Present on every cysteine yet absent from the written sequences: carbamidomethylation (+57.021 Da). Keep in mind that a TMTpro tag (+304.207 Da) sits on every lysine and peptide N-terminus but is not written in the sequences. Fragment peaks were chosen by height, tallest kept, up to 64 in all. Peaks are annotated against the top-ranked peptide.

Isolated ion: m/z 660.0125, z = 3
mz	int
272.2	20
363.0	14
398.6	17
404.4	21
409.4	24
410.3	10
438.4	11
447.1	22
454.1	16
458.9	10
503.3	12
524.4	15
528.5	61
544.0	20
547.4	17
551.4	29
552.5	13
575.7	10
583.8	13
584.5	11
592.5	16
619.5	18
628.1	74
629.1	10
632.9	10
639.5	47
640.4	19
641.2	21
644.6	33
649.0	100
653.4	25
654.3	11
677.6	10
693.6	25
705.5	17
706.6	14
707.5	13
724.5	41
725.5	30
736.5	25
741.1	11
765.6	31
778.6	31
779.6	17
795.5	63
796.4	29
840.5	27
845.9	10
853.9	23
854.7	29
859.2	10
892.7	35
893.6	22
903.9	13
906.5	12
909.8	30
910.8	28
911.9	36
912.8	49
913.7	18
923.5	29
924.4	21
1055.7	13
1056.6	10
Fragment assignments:
272.2: y2
409.4: y3
524.4: y4
653.4: y5
724.5: y6
795.5: y7
398.6: y7²⁺
923.5: y8
544.0: y9²⁺
404.4: b1
551.4: b2
778.6: b4
892.7: b5
1055.7: b6
528.5: b6²⁺
628.1: b8²⁺
906.5: y8-NH3
649.0: y11-H2O²⁺
363.0: y6²⁺ or y9³⁺
552.5: b2 13C
654.3: y5 13C
779.6: b4 13C
796.4: y7 13C
893.6: b5 13C
924.4: y8 13C
1056.6: b6 13C
Top candidate: VFLNNYQAAEDHPR
Certainty: 99%
Modified residues: only the fixed ones; Theoretical neutral mass: 1977.0029 Da; Precursor mass error: +6.4 ppm; Matched intensity: 50%; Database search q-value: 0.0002; Protein match: Bcl-2-like protein 11 (BCL2L11, O43521); Neutral mass: 1977.016 Da

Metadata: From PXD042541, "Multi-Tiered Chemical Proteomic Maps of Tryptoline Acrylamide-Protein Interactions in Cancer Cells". Sample: Homo sapiens. Recorded for this sample: strain: Ramos; material: cells. The proteins had been digested by trypsin. Tandem mass spectra were obtained by CID. MS2 resolution: low (0.5 m/z tolerance).